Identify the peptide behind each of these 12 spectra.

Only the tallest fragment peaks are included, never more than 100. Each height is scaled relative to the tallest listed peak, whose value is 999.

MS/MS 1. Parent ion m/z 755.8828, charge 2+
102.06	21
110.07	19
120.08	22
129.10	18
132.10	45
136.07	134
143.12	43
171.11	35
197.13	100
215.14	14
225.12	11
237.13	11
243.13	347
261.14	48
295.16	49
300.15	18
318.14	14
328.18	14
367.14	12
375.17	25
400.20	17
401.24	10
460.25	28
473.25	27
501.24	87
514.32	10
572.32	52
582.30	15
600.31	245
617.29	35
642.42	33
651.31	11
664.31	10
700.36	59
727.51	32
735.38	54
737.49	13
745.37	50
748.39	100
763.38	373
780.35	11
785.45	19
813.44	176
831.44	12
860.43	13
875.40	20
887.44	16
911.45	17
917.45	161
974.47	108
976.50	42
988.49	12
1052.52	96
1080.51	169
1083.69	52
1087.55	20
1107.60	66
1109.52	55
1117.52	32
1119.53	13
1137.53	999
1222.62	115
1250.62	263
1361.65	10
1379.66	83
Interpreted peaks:
  132.10 y1 +I
  261.14 y2 +E
  748.39 y7
  911.45 y8 +Y
  501.24 b4
  600.31 b5 +V
  763.38 b6 +Y
  860.43 b7 +P
  917.45 b8 +G
  1080.51 b9 +Y
  1137.53 b10 +G
  1250.62 b11 +I
  1379.66 b12 +E
  243.13 y2-H2O
  582.30 b5-H2O
  745.37 b6-H2O
  1119.53 b10-H2O
  1361.65 b12-H2O
  473.25 a4
  572.32 a5
  735.38 a6
  1052.52 a9
  1222.62 a11
  143.12 int. GI-CO
  171.11 int. GI
  237.13 int. HV
  300.15 int. GIE
  318.14 int. YPG
  375.17 int. PGYG
  400.20 int. HVY
  617.29 int. PGYGIE
  102.06 E immonium
  110.07 H immonium
  136.07 Y immonium
Putative IDs:
  YSIHVYPGYGIEI [0.99]
Observed mass: 1509.751 Da

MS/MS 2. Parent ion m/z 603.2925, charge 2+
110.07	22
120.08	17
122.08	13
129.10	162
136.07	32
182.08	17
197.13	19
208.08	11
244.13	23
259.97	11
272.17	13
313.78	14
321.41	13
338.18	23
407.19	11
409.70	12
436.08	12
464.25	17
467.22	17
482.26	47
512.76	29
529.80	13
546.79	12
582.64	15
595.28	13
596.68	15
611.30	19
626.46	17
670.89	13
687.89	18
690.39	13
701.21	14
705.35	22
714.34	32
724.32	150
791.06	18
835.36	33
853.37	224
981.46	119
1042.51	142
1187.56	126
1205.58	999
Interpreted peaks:
  182.08 y1 +Y
  338.18 y2 +R
  467.22 y3 +E
  595.28 y4 +Q
  724.32 y5 +E
  853.37 y6 +E
  981.46 y7 +K
  482.26 b4
  611.30 b5 +E
  512.76 b8²⁺ +QER
  835.36 y6-H2O
  464.25 b4-H2O
  197.13 a2
  1205.58 precursor
  136.07 Y immonium
Putative IDs:
  (pyro)-QLKEEQERY [0.99]
Observed mass: 1204.570 Da

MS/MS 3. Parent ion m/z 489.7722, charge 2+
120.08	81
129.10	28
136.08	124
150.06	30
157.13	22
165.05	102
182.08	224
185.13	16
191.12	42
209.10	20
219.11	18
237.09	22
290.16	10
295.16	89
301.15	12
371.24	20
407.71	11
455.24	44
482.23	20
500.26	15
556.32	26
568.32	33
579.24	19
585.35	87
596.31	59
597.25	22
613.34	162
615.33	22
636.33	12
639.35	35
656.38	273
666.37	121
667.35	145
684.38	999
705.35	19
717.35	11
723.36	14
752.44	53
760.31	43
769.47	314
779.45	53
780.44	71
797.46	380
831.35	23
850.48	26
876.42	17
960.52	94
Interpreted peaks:
  182.08 y1 +Y
  295.16 y2 +L
  850.48 y8
  500.26 b5
  613.34 b6 +L
  684.38 b7 +A
  797.46 b8 +L
  596.31 b6-NH3
  666.37 b7-H2O
  667.35 b7-NH3
  779.45 b8-H2O
  780.44 b8-NH3
  585.35 a6
  656.38 a7
  769.47 a8
  157.13 int. LA-CO
  185.13 int. LA
  136.08 Y immonium
Putative IDs:
  QGRTGLALY [0.99]
Observed mass: 977.530 Da

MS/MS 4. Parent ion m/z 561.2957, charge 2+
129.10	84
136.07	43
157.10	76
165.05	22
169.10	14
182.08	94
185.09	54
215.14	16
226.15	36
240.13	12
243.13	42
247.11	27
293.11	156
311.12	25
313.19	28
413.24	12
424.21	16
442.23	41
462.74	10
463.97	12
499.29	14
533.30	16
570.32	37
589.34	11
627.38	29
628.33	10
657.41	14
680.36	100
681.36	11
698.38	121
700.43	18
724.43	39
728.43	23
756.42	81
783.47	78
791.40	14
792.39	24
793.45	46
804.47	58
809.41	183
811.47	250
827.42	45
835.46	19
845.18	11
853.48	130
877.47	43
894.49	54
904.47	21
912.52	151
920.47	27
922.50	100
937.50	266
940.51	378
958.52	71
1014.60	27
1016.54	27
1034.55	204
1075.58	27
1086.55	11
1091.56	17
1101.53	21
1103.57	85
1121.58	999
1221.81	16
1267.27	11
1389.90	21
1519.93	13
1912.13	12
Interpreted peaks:
  182.08 y1 +Y
  311.12 y2 +E
  424.21 y3 +L
  680.36 y5 +KQ
  809.41 y6 +E
  937.50 y7 +K
  1034.55 y8 +P
  185.09 b2 +SP
  313.19 b3 +K
  442.23 b4 +E
  570.32 b5 +K
  698.38 b6 +Q
  811.47 b7 +L
  940.51 b8 +E
  293.11 y2-H2O
  791.40 y6-H2O
  920.47 y7-NH3
  1016.54 y8-H2O
  681.36 b6-NH3
  793.45 b7-H2O
  922.50 b8-H2O
  157.10 a2
  783.47 a7
  1121.58 precursor
  215.14 int. LE-CO
  226.15 int. PK
  243.13 int. LE
  499.29 int. EKQL
  724.43 int. PKEKQL
  136.07 Y immonium
Putative IDs:
  SPKEKQLEY [0.99]
Observed mass: 1120.577 Da

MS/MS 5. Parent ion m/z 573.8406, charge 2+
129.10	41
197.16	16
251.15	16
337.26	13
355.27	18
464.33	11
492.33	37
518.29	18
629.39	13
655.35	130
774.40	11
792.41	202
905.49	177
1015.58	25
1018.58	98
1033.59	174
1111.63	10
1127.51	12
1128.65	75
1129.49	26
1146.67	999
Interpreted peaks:
  518.29 y4
  655.35 y5 +H
  792.41 y6 +H
  905.49 y7 +L
  1018.58 y8 +L
  355.27 b3 +KLL
  492.33 b4 +H
  629.39 b5 +H
  1015.58 b8 +TER
  774.40 y6-H2O
  337.26 b3-H2O
  464.33 a4
  1146.67 precursor
Putative IDs:
  KLLHHTERL [0.99]
Observed mass: 1145.667 Da

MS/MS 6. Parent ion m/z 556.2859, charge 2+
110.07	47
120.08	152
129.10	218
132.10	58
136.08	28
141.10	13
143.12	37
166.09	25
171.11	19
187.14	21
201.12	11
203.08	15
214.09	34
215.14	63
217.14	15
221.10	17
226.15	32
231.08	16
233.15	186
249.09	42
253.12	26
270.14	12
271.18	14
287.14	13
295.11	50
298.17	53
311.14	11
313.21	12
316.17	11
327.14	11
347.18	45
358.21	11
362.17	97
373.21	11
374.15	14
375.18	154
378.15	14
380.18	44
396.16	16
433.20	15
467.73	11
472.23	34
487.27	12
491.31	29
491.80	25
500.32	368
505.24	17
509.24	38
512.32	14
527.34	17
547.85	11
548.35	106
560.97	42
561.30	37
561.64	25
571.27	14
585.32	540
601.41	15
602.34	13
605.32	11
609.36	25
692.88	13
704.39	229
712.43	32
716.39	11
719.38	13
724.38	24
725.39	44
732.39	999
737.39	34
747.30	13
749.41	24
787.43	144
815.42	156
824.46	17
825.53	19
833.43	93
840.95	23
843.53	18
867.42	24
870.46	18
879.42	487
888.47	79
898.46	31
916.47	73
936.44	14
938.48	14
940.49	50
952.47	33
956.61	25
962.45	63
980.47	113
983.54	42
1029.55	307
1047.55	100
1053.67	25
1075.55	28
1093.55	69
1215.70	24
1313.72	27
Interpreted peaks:
  132.10 y1 +L
  233.15 y2 +T
  380.18 y3 +M(ox)
  737.39 y6 +PLF
  375.18 b3 +RSM
  472.23 b4 +P
  585.32 b5 +L
  732.39 b6 +F
  879.42 b7 +M(ox)
  980.47 b8 +T
  215.14 y2-H2O
  362.17 y3-H2O
  509.24 y4-H2O
  719.38 y6-H2O
  815.42 b7-CH4SO
  916.47 b8-CH4SO
  962.45 b8-H2O
  347.18 a3
  704.39 a6
  952.47 a8
  221.10 int. M(ox)T-CO
  231.08 int. M(ox)T-H2O
  249.09 int. M(ox)T
  295.11 int. FM(ox)
  358.21 int. PLF
  378.15 int. FM(ox)T-H2O
  396.16 int. FM(ox)T
  505.24 int. PLFM(ox)
  120.08 F immonium
Putative IDs:
  RSMPLFM(ox)TL [0.99]
Observed mass: 1110.557 Da

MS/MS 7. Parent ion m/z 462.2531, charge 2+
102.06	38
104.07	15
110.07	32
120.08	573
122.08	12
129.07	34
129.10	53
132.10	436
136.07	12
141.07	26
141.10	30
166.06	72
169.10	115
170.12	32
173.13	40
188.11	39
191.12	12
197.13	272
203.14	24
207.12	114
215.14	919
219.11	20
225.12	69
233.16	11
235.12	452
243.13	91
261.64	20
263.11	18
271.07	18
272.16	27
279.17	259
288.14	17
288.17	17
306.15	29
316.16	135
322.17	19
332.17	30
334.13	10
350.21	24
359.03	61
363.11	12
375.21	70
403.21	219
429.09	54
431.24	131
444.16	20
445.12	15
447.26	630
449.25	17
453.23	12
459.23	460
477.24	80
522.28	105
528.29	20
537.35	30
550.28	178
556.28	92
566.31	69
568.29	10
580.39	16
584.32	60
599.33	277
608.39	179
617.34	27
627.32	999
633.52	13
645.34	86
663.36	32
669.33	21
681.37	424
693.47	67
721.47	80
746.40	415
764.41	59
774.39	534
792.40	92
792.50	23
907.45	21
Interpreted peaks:
  132.10 y1 +L
  279.17 y2 +F
  350.21 y3 +A
  447.26 y4 +P
  584.32 y5 +H
  681.37 y6 +P
  243.13 b2 +EL
  477.24 b4 +PH
  645.34 b6 +PA
  792.40 b7 +F
  225.12 b2-H2O
  322.17 b3-H2O
  459.23 b4-H2O
  556.28 b5-H2O
  627.32 b6-H2O
  774.39 b7-H2O
  102.06 a1
  215.14 a2
  449.25 a4
  617.34 a6
  764.41 a7
  141.10 int. PA-CO
  169.10 int. PA
  191.12 int. AF-CO
  207.12 int. PH-CO
  219.11 int. AF
  235.12 int. PH
  306.15 int. HPA
  316.16 int. PAF
  332.17 int. PHP
  403.21 int. PHPA
  453.23 int. HPAF
  550.28 int. PHPAF
  110.07 H immonium
  120.08 F immonium
Putative IDs:
  ELPHPAFL [0.99]
Observed mass: 922.492 Da

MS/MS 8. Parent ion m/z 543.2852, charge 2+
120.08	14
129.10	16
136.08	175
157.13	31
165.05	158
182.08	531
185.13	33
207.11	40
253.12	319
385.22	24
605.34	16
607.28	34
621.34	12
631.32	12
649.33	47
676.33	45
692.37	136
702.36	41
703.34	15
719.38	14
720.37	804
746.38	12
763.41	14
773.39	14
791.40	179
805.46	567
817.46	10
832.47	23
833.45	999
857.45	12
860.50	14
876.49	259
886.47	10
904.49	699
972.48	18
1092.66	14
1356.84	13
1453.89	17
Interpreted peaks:
  182.08 y1 +Y
  253.12 y2 +A
  857.45 y7
  972.48 y8 +D
  385.22 b3 +IDR
  649.33 b5 +YT
  720.37 b6 +A
  833.45 b7 +I
  904.49 b8 +A
  631.32 b5-H2O
  702.36 b6-H2O
  703.34 b6-NH3
  886.47 b8-H2O
  621.34 a5
  692.37 a6
  805.46 a7
  876.49 a8
  157.13 int. AI-CO
  185.13 int. AI
  136.08 Y immonium
Putative IDs:
  IDRYTAIAY [0.99]
Observed mass: 1084.556 Da

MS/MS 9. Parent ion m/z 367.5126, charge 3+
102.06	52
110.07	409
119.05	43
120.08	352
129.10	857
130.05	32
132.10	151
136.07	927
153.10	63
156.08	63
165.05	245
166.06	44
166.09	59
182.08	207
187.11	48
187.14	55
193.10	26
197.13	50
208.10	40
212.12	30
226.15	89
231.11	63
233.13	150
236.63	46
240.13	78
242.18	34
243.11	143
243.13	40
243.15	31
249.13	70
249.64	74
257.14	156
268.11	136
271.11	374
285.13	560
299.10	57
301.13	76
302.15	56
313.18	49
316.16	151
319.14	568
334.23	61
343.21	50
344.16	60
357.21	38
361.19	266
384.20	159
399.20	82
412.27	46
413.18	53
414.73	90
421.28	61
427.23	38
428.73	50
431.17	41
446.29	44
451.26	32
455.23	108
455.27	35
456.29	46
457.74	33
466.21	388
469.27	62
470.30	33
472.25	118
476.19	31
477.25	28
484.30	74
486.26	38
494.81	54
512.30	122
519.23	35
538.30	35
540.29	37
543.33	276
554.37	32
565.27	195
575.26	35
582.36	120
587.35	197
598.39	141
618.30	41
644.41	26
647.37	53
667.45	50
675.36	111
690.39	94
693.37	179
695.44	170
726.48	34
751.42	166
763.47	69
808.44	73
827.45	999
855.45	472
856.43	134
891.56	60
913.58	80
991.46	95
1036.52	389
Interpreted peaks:
  182.08 y1 +Y
  319.14 y2 +H
  466.21 y3 +F
  565.27 y4 +V
  693.37 y5 +K
  856.43 y6 +Y
  477.25 y7²⁺ +P
  301.13 y2-H2O
  344.16 b3-CH4SO
  472.25 b4-CH4SO
  855.45 b7-CH4SO
  384.20 int. VFH
  512.30 int. KVFH
  538.30 int. YKVF
  110.07 H immonium
  120.08 F immonium
  136.07 Y immonium
Putative IDs:
  M(ox)PYKVFHY [0.99]
Observed mass: 1099.516 Da

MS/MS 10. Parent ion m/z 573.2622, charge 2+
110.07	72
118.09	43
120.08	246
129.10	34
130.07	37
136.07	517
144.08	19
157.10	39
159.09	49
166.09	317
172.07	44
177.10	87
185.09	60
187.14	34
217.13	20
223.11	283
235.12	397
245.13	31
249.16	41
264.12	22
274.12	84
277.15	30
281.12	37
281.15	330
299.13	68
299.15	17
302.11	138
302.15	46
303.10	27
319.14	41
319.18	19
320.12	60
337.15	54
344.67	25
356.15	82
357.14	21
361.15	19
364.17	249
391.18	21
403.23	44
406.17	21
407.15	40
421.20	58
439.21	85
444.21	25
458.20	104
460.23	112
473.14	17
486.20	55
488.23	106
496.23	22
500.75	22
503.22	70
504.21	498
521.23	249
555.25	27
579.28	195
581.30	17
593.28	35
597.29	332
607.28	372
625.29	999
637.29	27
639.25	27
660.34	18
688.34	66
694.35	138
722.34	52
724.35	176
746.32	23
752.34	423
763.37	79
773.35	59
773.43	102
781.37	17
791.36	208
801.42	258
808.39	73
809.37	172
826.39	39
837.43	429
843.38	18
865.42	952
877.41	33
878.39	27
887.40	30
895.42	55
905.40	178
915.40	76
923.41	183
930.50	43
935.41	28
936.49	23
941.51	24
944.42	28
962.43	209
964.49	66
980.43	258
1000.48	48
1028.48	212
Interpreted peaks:
  166.09 y1 +F
  223.11 y2 +G
  337.15 y3 +N
  521.23 y5 +PS
  235.12 b2 +HP
  439.21 b4 +FG
  625.29 b5 +W
  722.34 b6 +P
  809.37 b7 +S
  923.41 b8 +N
  980.43 b9 +G
  319.14 y3-H2O
  320.12 y3-NH3
  406.17 y4-H2O
  407.15 y4-NH3
  503.22 y5-H2O
  504.21 y5-NH3
  746.32 y7-H2O
  364.17 b3-H2O
  421.20 b4-H2O
  607.28 b5-H2O
  791.36 b7-H2O
  905.40 b8-H2O
  962.43 b9-H2O
  597.29 a5
  694.35 a6
  781.37 a7
  895.42 a8
  144.08 int. NG-CO
  157.10 int. PS-CO
  172.07 int. NG
  185.09 int. PS
  217.13 int. PF-CO
  245.13 int. PF
  281.12 int. PSN-H2O
  299.13 int. PSN
  302.15 int. PFG
  356.15 int. PSNG
  391.18 int. FGW
  488.23 int. PFGW
  110.07 H immonium
  120.08 F immonium
  159.09 W immonium
Putative IDs:
  HPFGWPSNGF [0.99]
Observed mass: 1144.510 Da

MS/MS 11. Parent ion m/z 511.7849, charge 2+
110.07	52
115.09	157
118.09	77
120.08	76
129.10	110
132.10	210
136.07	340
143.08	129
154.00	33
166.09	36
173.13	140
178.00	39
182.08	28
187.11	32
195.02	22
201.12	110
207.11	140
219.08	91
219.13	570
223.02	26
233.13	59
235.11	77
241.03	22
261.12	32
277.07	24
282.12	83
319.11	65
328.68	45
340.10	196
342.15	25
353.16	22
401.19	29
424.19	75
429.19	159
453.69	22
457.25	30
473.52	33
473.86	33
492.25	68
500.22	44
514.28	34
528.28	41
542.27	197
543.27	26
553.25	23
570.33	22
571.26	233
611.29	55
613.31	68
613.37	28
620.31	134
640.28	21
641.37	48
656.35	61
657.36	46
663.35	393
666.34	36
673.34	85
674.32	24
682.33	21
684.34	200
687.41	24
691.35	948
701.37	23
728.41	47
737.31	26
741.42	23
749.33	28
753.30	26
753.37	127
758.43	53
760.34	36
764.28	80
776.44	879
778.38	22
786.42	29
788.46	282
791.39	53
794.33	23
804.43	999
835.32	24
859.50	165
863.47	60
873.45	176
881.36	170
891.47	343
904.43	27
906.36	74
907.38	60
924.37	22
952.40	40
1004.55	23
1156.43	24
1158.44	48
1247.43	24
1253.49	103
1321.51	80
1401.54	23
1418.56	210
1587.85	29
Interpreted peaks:
  132.10 y1 +L
  219.13 y2 +S
  687.41 y6
  788.46 y7 +T
  859.50 y8 +A
  235.11 b2 +YA
  492.25 b4 +TR
  620.31 b5 +Q
  691.35 b6 +A
  804.43 b7 +I
  891.47 b8 +S
  201.12 y2-H2O
  673.34 b6-H2O
  674.32 b6-NH3
  786.42 b7-H2O
  873.45 b8-H2O
  207.11 a2
  663.35 a6
  776.44 a7
  863.47 a8
  457.25 int. ATRQ
  136.07 Y immonium
Putative IDs:
  YATRQAISL [0.99]
Observed mass: 1021.555 Da

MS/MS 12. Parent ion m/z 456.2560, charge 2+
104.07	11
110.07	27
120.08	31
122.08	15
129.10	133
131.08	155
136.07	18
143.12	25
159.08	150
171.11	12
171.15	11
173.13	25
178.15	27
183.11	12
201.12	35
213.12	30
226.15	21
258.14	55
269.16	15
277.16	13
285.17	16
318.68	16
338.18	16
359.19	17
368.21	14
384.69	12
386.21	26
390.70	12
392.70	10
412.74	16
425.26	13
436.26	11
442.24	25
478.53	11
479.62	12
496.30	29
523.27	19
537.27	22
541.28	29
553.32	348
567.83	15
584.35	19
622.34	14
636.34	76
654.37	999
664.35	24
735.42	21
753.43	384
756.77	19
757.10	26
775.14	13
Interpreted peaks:
  269.16 y2 +HL
  425.26 y3 +R
  496.30 y4 +A
  553.32 y5 +G
  277.16 y5²⁺
  654.37 y6 +T
  753.43 y7 +V
  412.74 y8²⁺ +A
  159.08 b2 +SA
  258.14 b3 +V
  359.19 b4 +T
  390.70 b8²⁺
  318.68 y6-H2O²⁺
  735.42 y7-H2O
  368.21 y7-H2O²⁺
  131.08 a2
  143.12 int. AV-CO
  171.11 int. AV
  173.13 int. VT-CO
  183.11 int. VT-H2O
  201.12 int. VT
  285.17 int. GAR
  386.21 int. TGAR
  110.07 H immonium
Putative IDs:
  SAVTGARHL [0.99]
Observed mass: 910.497 Da

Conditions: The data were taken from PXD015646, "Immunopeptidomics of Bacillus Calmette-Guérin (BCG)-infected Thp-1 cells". The study looks for mycobacterial peptides presented by HLA molecules on THP-1 macrophages infected with BCG, to find new tuberculosis vaccine antigens. HLA class I (W6/32) peptides were eluted from infected cells under several conditions (live or heat-killed BCG, with or without IFN-gamma plus anti-IL10, harvested at 1 or 7 days). Each sample was split into two HPLC fraction pools. The spectra come from peptides that were not subjected to protease digestion. Instrument for these spectra: Orbitrap Fusion Lumos.